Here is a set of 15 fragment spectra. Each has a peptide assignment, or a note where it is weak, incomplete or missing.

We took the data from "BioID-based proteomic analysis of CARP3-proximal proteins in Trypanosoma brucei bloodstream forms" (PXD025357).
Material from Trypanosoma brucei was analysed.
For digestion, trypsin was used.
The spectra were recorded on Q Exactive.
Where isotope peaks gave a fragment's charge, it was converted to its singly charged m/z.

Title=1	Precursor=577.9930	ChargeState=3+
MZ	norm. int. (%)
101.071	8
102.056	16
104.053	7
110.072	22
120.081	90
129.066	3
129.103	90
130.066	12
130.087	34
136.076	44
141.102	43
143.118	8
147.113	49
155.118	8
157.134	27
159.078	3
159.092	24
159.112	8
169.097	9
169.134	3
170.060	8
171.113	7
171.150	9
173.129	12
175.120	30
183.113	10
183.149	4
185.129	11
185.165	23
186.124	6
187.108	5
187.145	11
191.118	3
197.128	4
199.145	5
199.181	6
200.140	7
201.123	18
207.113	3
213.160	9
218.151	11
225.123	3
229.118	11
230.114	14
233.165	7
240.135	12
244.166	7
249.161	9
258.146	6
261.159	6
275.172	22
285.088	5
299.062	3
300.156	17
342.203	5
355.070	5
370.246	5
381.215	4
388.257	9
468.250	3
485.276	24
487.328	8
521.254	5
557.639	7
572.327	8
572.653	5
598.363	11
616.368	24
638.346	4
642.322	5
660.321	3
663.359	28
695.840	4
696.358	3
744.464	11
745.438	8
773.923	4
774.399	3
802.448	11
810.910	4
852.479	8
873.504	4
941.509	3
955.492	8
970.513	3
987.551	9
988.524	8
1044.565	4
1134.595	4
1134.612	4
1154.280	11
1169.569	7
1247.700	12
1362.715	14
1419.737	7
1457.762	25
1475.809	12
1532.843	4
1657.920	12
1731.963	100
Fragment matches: 147.113 y1, 218.151 y2, 275.172 y3, 388.257 y4, 487.328 y5, 244.166 y5(2+), 616.368 y6, 744.464 y7, 873.504 y8, 987.551 y9, 1134.612 y10, 1247.700 y11, 1362.715 y12, 1475.809 y13, 773.923 y14(2+), 370.246 b3, 485.276 b4, 598.363 b5, 745.438 b6, 988.524 b8, 129.103 y1-H2O, 130.087 y1-NH3, 200.140 y2-H2O, 201.123 y2-NH3, 258.146 y3-NH3, 240.135 b2-NH3, 468.250 b4-NH3, 970.513 b8-H2O, 572.327 p-NH3(3+), 1731.963 p, 300.156 internal-AID, 342.203 internal-IDL, 102.056 imm(E), 120.081 imm(F)
Call: K[Carbamidomethyl]AIDLFNEKEVLGAK (40%); or [Carbamidomethyl]-KAIDLFNEKEVLGAK (35%); or something unlisted (25%)
Neutral mass: 1730.957 Da

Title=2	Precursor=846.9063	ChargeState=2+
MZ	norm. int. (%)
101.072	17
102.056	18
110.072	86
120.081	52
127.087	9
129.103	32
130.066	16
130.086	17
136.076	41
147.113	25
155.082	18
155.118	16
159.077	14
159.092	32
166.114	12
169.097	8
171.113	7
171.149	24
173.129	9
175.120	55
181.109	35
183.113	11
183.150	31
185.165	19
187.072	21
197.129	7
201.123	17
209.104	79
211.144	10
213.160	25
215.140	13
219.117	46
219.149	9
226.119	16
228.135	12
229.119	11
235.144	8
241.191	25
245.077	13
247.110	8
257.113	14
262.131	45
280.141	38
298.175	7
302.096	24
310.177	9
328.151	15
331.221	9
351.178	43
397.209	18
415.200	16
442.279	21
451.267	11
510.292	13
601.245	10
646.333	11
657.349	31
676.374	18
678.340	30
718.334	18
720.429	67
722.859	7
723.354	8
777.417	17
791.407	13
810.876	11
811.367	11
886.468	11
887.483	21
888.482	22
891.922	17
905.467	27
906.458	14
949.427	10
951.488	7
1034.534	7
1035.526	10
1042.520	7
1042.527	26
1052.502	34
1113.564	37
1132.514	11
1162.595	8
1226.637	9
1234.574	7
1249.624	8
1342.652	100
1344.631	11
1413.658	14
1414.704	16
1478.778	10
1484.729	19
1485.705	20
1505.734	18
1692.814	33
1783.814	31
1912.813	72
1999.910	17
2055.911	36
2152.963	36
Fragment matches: 175.120 y1, 451.267 y3, 1132.514 y9, 1342.652 y11, 1484.729 y13, 209.104 b2, 280.141 b3, 351.178 b4, 262.131 b3-H2O, 181.109 a2, 1692.814 p, 298.175 internal-PLS, 110.072 imm(H), 136.076 imm(Y)
Call: HAAAPLSAYMNDLYR (90%)
Chemical formula: C75H113N21O22S | Calculated mass: 1691.8090 Da | Precursor mass error: -6.5 ppm | Explained intensity: 28% | Bonds covered: 6 of 14 | Neutral mass: 1691.798 Da

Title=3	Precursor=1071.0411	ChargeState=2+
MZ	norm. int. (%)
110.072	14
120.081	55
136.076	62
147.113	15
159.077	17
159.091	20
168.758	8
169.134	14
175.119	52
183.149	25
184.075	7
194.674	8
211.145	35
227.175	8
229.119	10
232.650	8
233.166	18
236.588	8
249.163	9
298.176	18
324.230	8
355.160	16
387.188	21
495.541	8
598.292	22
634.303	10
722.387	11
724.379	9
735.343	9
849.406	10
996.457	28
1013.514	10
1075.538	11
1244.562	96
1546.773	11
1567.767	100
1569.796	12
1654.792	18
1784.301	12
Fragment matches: 175.119 y1, 735.343 y6, 996.457 y8, 1244.562 y10, 1567.767 y13, 1654.792 y14, 159.077 b2, 387.188 b4, 183.149 internal-PL-CO, 211.145 internal-PL, 227.175 internal-LI, 229.119 internal-ID, 298.176 internal-SPL, 324.230 internal-PLI, 120.081 imm(F), 159.091 imm(W)
Call: SAIDVSPLITFFNSEASWR picked at isotope +1 (90%)
Chemical formula: C98H146N24O30 | Calculated mass: 2139.0637 Da | Explained intensity: 63% | Bonds covered: 8 of 18 | Neutral mass: 2140.068 Da (M+1 peak)

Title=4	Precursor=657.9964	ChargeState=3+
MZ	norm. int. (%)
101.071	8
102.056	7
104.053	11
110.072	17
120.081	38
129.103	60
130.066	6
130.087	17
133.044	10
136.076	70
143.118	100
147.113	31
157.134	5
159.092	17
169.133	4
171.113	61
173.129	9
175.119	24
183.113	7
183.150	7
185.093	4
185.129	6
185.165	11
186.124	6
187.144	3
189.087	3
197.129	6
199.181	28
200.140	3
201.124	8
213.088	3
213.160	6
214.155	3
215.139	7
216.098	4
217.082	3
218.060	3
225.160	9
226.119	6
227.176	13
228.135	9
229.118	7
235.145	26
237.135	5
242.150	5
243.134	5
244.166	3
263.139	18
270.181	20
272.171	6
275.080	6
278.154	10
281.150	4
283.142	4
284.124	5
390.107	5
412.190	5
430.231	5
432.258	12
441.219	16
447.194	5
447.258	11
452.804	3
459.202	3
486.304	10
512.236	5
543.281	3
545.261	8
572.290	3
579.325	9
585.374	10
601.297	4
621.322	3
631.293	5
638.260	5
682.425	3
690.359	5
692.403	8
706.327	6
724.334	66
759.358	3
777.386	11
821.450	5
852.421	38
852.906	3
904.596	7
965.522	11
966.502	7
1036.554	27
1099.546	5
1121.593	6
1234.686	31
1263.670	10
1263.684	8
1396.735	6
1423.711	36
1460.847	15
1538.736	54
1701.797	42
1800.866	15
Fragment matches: 147.113 y1, 278.154 y2, 441.219 y3, 724.334 y6, 852.421 y7, 965.522 y8, 1036.554 y9, 1263.670 y12, 1423.711 y13, 1538.736 y14, 1701.797 y15, 1800.866 y16, 171.113 b2, 270.181 b3, 129.103 y1-H2O, 130.087 y1-NH3, 706.327 y6-H2O, 143.118 a2, 157.134 internal-LA-CO, 185.129 internal-LA, 185.165 internal-IV-CO, 213.160 internal-IV, 218.060 internal-C[Carbamidomethyl]G, 228.135 internal-GGL, 235.145 internal-VY-CO, 242.150 internal-GLA, 263.139 internal-VY, 275.080 internal-C[Carbamidomethyl]GG, 284.124 internal-PAD, 390.107 internal-DC[Carbamidomethyl]GG, 104.053 imm(M), 133.044 imm(C(cam)), 136.076 imm(Y)
Call: GIVYDC[Carbamidomethyl]GGLALKPADYMK picked at isotope +1 (99%)
Chemical formula: C88H139N21O26S2 | Calculated mass: 1969.9642 Da | Explained intensity: 61% | Bonds covered: 12 of 17 | Neutral mass: 1970.967 Da (M+1 peak)

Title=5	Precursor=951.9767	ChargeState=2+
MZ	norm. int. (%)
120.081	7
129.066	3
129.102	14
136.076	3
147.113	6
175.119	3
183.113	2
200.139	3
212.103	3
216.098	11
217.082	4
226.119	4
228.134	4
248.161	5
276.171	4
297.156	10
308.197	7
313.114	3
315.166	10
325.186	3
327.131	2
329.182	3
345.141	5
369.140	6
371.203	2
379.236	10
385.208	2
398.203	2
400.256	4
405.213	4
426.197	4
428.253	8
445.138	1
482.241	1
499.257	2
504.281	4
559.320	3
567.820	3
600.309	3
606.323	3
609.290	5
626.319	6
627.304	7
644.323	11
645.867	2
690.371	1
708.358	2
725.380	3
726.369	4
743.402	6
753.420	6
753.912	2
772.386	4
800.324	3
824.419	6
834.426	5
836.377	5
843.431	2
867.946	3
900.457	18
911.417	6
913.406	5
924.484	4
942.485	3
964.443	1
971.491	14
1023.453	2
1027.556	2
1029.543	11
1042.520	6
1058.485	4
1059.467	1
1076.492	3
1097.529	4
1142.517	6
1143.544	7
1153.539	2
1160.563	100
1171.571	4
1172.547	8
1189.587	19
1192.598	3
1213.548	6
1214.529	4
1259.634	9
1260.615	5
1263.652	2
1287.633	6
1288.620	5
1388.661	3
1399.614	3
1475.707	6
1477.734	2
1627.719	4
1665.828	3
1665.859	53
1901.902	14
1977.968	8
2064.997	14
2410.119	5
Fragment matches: 147.113 y1, 248.161 y2, 836.377 y7, 964.443 y8, 1160.563 y10, 1259.634 y11, 1388.661 y12, 1475.707 y13, 315.166 b3, 428.253 b4, 644.323 b6, 743.402 b7, 129.102 y1-H2O, 1143.544 y10-NH3, 183.113 b2-H2O, 297.156 b3-H2O, 626.319 b6-H2O, 627.304 b6-NH3, 725.380 b7-H2O, 726.369 b7-NH3, 400.256 a4, 325.186 internal-PVQ, 329.182 internal-TNL
Call: VTNLSEVPVQC[Carbamidomethyl]ADEITK (99%)
Chemical formula: C80H135N21O30S | Calculated mass: 1901.9404 Da | Precursor mass error: -0.8 ppm | Explained intensity: 36% | Bonds covered: 9 of 16 | Neutral mass: 1901.939 Da | Specificity: one end was not made by the enzyme

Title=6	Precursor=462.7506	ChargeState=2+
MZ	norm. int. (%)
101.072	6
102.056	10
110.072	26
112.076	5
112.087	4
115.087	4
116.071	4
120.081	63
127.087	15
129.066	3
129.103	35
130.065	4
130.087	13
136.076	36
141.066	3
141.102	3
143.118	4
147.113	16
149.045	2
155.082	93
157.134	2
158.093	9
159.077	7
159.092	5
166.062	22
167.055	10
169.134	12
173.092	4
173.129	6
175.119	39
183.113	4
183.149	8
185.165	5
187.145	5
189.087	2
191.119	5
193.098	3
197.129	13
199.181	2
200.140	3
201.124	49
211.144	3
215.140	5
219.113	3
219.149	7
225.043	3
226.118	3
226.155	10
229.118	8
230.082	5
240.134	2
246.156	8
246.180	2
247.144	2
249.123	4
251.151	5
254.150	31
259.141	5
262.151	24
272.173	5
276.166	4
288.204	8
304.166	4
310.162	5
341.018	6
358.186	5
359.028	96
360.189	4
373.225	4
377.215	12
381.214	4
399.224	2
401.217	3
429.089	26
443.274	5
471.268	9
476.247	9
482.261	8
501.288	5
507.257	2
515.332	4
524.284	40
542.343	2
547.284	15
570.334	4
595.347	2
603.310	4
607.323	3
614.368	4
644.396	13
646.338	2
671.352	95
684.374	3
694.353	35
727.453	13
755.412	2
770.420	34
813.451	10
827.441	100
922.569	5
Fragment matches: 175.119 y1, 276.166 y2, 377.215 y3, 524.284 y4, 671.352 y5, 770.420 y6, 827.441 y7, 155.082 b2, 254.150 b3, 401.217 b4, 158.093 y1-NH3, 259.141 y2-NH3, 360.189 y3-NH3, 507.257 y4-NH3, 127.087 a2, 226.155 a3, 373.225 a4, 219.149 internal-VF-CO, 247.144 internal-VF, 249.123 internal-FT, 304.166 internal-GVF, 112.087 imm(R-NH3), 120.081 imm(F)
Call: PGVFFTTR (99%)
Chemical formula: C44H65N11O11 | Calculated mass: 923.4865 Da | Precursor mass error: +0.2 ppm | Explained intensity: 44% | Bonds covered: 7 of 7 | Neutral mass: 923.487 Da

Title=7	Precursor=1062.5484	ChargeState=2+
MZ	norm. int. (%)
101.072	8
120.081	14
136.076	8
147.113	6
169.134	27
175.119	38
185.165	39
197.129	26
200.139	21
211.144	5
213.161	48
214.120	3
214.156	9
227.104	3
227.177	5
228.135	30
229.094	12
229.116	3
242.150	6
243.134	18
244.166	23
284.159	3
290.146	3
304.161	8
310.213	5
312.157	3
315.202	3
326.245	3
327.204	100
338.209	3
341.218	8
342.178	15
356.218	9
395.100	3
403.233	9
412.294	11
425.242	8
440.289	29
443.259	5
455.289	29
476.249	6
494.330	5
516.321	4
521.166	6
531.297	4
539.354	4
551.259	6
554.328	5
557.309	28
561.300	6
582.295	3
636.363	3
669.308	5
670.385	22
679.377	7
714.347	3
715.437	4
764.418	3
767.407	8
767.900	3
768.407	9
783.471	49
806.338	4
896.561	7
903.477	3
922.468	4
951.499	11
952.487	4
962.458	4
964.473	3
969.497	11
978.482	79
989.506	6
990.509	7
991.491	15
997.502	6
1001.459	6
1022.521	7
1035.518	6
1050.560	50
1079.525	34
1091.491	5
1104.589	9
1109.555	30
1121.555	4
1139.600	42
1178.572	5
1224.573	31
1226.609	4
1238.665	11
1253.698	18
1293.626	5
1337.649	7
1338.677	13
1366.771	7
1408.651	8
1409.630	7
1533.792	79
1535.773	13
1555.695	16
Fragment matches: 175.119 y1, 978.482 y8, 1079.525 y9, 1293.626 y11, 1408.651 y12, 1555.695 y13, 213.161 b2, 326.245 b3, 455.289 b4, 715.437 b6, 185.165 a2, 338.209 internal-LEL-H2O, 356.218 internal-LEL, 120.081 imm(F)
Call: IVLELFDDVTPLTC[Carbamidomethyl]ANFR picked at isotope +1 (99%)
Chemical formula: C96H151N23O29S | Calculated mass: 2122.0769 Da | Explained intensity: 24% | Bonds covered: 9 of 17 | Neutral mass: 2123.082 Da (M+1 peak)

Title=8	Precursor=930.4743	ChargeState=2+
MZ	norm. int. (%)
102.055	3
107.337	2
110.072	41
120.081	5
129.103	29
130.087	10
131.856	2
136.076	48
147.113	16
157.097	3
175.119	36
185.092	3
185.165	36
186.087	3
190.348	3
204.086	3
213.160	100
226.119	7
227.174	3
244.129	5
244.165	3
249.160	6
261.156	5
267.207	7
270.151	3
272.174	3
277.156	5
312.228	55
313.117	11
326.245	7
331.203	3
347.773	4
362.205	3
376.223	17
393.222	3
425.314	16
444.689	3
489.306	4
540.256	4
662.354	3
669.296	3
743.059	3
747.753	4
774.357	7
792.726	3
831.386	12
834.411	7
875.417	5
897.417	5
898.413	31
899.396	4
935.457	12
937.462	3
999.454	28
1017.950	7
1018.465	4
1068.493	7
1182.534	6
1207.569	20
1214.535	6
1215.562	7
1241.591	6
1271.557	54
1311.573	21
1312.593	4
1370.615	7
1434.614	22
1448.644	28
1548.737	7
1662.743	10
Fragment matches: 175.119 y1, 393.222 y3, 540.256 y4, 669.296 y5, 898.413 y8, 999.454 y9, 1214.535 y11, 1271.557 y12, 1434.614 y13, 774.357 y14(2+), 213.160 b2, 312.228 b3, 425.314 b4, 834.411 y8-CH4SO, 935.457 y9-CH4SO, 1207.569 y12-CH4SO, 185.165 a2, 249.160 internal-LY-CO, 277.156 internal-LY, 326.245 internal-LVL, 376.223 internal-VLY, 489.306 internal-LVLY, 102.055 imm(E), 120.081 imm(F), 136.076 imm(Y)
Call: VLVLYGSQTGTAEM[Oxidation]FAR picked at isotope +1 (99%)
Chemical formula: C82H131N21O26S | Calculated mass: 1857.9295 Da | Explained intensity: 62% | Bonds covered: 11 of 16 | Neutral mass: 1858.934 Da (M+1 peak)

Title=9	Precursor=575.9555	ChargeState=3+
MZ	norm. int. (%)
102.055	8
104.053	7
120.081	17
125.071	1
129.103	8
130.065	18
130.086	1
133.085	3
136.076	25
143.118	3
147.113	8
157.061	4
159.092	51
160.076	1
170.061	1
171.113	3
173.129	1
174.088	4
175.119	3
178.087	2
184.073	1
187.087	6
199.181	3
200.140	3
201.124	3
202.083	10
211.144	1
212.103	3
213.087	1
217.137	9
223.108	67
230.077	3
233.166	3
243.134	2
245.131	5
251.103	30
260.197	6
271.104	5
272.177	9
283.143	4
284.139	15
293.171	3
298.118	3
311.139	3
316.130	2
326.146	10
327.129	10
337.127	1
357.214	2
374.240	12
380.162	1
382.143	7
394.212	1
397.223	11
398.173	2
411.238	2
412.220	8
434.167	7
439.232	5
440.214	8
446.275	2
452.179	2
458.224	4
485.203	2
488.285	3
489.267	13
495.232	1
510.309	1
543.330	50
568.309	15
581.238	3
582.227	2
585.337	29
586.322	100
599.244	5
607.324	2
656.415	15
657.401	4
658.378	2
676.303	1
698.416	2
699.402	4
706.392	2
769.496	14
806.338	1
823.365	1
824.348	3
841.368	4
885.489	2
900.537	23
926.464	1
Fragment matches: 147.113 y1, 260.197 y2, 374.240 y3, 489.267 y4, 586.322 y5, 699.402 y6, 885.489 y7, 202.083 b2, 452.179 b4, 599.244 b5, 841.368 b7, 129.103 y1-H2O, 130.086 y1-NH3, 357.214 y3-NH3, 184.073 b2-H2O, 271.104 b3-H2O, 434.167 b4-H2O, 581.238 b5-H2O, 582.227 b5-NH3, 823.365 b7-H2O, 824.348 b7-NH3, 174.088 a2, 327.129 internal-PN[Deamidated]N, 380.162 internal-SYF-H2O, 397.223 internal-WIP, 398.173 internal-SYF, 440.214 internal-IPN[Deamidated]N, 485.203 internal-SSYF, 102.055 imm(E), 120.081 imm(F), 136.076 imm(Y), 159.092 imm(W)
Call: NSSYFIEWIPN[Deamidated]NIK (95%)
Chemical formula: C81H116N18O24 | Calculated mass: 1724.8410 Da | Precursor mass error: +2.1 ppm | Explained intensity: 44% | Bonds covered: 10 of 13 | Neutral mass: 1724.845 Da

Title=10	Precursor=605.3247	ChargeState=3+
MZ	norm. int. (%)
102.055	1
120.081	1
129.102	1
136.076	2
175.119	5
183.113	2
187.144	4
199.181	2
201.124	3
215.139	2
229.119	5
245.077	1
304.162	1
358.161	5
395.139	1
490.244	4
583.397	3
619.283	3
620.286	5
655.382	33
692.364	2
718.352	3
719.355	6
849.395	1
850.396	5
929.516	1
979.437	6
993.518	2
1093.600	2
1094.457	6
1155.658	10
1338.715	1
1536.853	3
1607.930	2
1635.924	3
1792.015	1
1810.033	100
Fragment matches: 1093.600 y11, 129.102 y1-H2O, 1338.715 y13-NH3, 199.181 a2, 136.076 imm(Y)
Call: LLC[Carbamidomethyl]AYVGPSHTLGLSPK picked at isotope +1 (60%); or something unlisted (40%)
Neutral mass: 1812.952 Da (M+1 peak)

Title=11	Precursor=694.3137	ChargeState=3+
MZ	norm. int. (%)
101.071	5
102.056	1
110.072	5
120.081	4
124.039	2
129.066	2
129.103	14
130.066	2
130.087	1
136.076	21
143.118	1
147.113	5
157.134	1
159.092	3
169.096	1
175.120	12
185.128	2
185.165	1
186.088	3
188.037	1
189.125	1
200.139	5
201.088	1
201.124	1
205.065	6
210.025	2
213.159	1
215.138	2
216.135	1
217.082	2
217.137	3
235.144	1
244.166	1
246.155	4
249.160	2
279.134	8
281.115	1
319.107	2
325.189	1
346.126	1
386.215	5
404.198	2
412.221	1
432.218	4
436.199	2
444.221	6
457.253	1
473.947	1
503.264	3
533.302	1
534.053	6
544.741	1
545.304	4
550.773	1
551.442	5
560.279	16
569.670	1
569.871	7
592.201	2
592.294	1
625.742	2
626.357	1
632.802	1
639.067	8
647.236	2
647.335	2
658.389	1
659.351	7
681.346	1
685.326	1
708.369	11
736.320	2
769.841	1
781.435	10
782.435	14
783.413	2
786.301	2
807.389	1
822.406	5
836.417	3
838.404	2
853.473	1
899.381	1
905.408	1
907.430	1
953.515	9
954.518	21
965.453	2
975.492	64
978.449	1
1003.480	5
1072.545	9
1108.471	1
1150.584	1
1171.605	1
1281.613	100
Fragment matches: 175.120 y1, 432.218 y3, 545.304 y4, 708.369 y5, 836.417 y6, 965.453 y7, 186.088 b2, 786.301 b7, 899.381 b8, 101.071 imm(Q), 102.056 imm(E), 110.072 imm(H), 136.076 imm(Y)
Call: ANM[Oxidation]HVC[Carbamidomethyl]GITDEQYIQER picked at isotope +1 (80%); or ANMH[Oxidation]VC[Carbamidomethyl]GITDEQYIQER picked at isotope +1 (5%)
Neutral mass: 2079.919 Da (M+1 peak)

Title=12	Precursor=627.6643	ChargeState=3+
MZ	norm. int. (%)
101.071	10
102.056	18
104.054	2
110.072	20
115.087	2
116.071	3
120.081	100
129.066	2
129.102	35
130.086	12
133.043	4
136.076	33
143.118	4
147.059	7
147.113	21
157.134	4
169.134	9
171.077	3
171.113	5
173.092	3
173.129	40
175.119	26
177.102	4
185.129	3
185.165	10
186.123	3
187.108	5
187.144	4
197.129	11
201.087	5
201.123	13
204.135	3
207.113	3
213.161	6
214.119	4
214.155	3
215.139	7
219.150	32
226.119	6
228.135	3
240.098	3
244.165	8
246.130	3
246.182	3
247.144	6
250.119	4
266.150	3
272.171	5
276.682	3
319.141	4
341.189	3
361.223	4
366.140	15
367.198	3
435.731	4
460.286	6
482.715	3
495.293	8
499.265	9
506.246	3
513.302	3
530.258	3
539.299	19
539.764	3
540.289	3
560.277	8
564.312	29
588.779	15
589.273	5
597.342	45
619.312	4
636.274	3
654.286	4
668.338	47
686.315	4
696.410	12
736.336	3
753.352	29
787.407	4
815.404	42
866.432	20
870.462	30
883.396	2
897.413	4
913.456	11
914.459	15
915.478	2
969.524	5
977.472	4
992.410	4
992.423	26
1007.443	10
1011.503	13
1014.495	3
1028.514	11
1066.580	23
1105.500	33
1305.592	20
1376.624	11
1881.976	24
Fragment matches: 175.119 y1, 361.223 y3, 460.286 y4, 597.342 y5, 696.410 y6, 870.462 y7, 435.731 y7(2+), 969.524 y8, 1066.580 y9, 539.299 b5, 668.338 b6, 815.404 b7, 787.407 a7, 102.056 imm(E), 110.072 imm(H), 120.081 imm(F)
Call: RAPVDEFPVC[Propionamide]VHVVSR (90%)
Chemical formula: C83H133N25O23S | Calculated mass: 1879.9727 Da | Precursor mass error: -0.9 ppm | Explained intensity: 35% | Bonds covered: 10 of 15 | Neutral mass: 1879.971 Da

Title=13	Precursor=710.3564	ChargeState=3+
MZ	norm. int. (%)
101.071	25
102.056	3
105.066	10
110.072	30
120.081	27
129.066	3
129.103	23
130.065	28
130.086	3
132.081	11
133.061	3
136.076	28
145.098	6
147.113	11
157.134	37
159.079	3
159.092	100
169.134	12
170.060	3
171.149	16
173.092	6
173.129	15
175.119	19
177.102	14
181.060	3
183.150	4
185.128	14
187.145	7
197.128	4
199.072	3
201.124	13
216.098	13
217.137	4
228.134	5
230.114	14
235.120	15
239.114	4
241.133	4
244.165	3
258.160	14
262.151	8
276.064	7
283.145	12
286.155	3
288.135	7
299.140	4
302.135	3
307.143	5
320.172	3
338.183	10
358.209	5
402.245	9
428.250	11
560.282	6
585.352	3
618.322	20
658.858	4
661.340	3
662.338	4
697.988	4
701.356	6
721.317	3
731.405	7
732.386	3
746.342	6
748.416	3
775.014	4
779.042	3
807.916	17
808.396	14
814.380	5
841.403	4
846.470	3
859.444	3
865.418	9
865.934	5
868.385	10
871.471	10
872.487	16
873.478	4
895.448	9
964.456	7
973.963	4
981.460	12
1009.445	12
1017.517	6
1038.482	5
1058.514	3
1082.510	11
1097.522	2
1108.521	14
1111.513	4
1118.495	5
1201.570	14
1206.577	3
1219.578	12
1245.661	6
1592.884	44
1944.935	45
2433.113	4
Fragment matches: 175.119 y1, 402.245 y3, 618.322 y5, 731.405 y6, 807.916 y13(2+), 865.418 y14(2+), 1944.935 y16, 185.128 b2, 964.456 y16-NH3(2+), 157.134 a2, 244.165 a3, 101.071 imm(Q), 102.056 imm(E)
Call: AISQN[Deamidated]NRDIEQQITDLNR (35%); or AISQNNRDIEQ[Deamidated]QITDLNR (10%); or AISQNN[Deamidated]RDIEQQITDLNR (10%); or AISQNNRDIEQQ[Deamidated]ITDLNR (5%); or something unlisted (40%)
Neutral mass: 2128.047 Da

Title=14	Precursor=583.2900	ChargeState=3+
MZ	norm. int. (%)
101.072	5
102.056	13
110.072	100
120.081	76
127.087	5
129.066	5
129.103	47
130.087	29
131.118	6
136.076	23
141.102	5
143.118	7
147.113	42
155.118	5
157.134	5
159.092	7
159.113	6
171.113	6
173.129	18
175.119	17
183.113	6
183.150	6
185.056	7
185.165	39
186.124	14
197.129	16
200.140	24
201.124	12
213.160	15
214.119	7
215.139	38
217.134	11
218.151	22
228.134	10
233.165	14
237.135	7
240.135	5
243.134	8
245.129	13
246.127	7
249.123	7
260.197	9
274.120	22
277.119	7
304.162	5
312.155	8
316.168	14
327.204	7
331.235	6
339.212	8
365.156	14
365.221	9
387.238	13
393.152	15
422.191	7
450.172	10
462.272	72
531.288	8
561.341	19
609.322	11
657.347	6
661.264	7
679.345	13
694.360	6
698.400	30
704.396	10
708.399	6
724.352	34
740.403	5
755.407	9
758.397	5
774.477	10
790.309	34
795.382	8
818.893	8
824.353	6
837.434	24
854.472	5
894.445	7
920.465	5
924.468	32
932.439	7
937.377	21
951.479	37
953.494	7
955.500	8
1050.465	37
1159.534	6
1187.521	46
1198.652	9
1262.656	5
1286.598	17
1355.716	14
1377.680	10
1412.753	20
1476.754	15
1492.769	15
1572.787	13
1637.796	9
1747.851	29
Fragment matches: 147.113 y1, 218.151 y2, 365.221 y3, 183.113 y3(2+), 462.272 y4, 561.341 y5, 698.400 y6, 1355.716 y12, 1492.769 y13, 185.056 b2, 393.152 b4, 450.172 b5, 274.120 b6(2+), 661.264 b7, 790.309 b8, 937.377 b9, 1050.465 b10, 1187.521 b11, 1286.598 b12, 129.103 y1-H2O, 130.087 y1-NH3, 200.140 y2-H2O, 201.124 y2-NH3, 365.156 a4, 1159.534 a11, 1747.851 p, 197.129 internal-VP, 217.134 internal-PF-CO, 237.135 internal-HV, 245.129 internal-PF, 249.123 internal-EF-CO, 277.119 internal-EF, 316.168 internal-PFA, 102.056 imm(E), 110.072 imm(H), 120.081 imm(F)
Call: SN[Ammonia-loss]AHGPNEFLHVPFAK (70%); or something unlisted (30%)
Neutral mass: 1746.848 Da

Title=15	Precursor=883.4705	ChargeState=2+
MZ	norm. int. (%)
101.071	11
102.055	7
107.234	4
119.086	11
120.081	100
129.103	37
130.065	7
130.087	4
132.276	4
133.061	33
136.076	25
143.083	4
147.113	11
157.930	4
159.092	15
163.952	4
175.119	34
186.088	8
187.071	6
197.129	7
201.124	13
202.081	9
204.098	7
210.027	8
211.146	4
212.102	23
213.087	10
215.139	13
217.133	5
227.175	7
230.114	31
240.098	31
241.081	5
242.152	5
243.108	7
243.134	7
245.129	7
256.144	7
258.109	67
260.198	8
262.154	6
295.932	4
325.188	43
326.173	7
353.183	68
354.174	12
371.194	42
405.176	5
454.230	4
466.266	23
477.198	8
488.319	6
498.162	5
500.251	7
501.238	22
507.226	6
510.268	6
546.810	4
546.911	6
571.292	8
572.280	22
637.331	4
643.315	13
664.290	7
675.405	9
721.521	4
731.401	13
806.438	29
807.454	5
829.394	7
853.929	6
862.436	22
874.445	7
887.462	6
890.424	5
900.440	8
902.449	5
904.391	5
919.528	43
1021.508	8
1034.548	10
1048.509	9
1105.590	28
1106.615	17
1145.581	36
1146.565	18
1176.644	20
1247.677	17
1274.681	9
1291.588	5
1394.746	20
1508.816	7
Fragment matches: 147.113 y1, 260.198 y2, 675.405 y6, 806.438 y7, 919.528 y8, 1105.590 y9, 1176.644 y10, 1247.677 y11, 1394.746 y12, 258.109 b2, 371.194 b3, 129.103 y1-H2O, 130.087 y1-NH3, 240.098 b2-H2O, 241.081 b2-NH3, 353.183 b3-H2O, 500.251 b4-H2O, 501.238 b4-NH3, 571.292 b5-H2O, 572.280 b5-NH3, 643.315 b6-NH3, 829.394 b7-NH3, 101.071 a1, 230.114 a2, 874.445 p-NH3(2+), 143.083 internal-AA, 197.129 internal-TL-H2O, 202.081 internal-NS, 215.139 internal-TL, 227.175 internal-LL, 243.134 internal-EI, 102.055 imm(E), 120.081 imm(F), 159.092 imm(W)
Call: QEIFAAWLMNSTLLK picked at isotope +1 (99%)
Chemical formula: C82H129N19O22S | Calculated mass: 1763.9280 Da | Explained intensity: 56% | Bonds covered: 10 of 14 | Neutral mass: 1764.926 Da (M+1 peak)